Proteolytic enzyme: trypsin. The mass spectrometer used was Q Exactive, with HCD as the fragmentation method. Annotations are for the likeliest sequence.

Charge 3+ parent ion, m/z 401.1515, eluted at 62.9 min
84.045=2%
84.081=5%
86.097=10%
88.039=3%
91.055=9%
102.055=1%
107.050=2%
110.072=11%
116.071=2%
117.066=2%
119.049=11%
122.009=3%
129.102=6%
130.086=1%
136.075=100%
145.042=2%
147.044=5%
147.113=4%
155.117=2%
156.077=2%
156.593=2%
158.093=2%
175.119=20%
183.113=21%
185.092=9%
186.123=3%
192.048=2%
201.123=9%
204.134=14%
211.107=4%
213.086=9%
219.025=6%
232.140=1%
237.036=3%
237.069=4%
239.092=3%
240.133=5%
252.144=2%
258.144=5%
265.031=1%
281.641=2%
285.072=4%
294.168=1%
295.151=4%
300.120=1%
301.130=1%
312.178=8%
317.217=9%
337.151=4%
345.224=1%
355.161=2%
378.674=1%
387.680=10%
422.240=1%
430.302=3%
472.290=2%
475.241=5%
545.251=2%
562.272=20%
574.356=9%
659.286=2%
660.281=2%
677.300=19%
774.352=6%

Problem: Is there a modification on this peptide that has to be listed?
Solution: Yes, this peptide carries methylthio (MMTS) blocking on C2.

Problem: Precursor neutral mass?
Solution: Subtract 1.00728 from the m/z and multiply the result by 3: 1200.433 Da.

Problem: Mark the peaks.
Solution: [(175.12, "y1 +R"), (312.18, "y2 +H"), (156.59, "y2^2+"), (475.24, "y3 +Y"), (562.27, "y4 +S"), (281.64, "y4^2+"), (677.30, "y5 +D"), (774.35, "y6 +P"), (387.68, "y6^2+"), (158.09, "y1-NH3"), (294.17, "y2-H2O"), (295.15, "y2-NH3"), (545.25, "y4-NH3"), (659.29, "y5-H2O"), (378.67, "y6-H2O^2+"), (285.07, "a2"), (185.09, "int(DP-CO)"), (213.09, "int(DP)"), (237.04, "int(C[+45.9877]D-CO)"), (265.03, "int(C[+45.9877]D)"), (300.12, "int(PDS)"), (301.13, "int(YH)"), (88.04, "imm(D)"), (110.07, "imm(H)"), (136.08, "imm(Y)")]

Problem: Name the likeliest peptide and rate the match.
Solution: YC[+45.9877]DPDSYHR, probability 99%

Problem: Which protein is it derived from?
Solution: Splicing factor U2AF 65 kDa subunit (U2AF2, P26368), residues 463 to 471.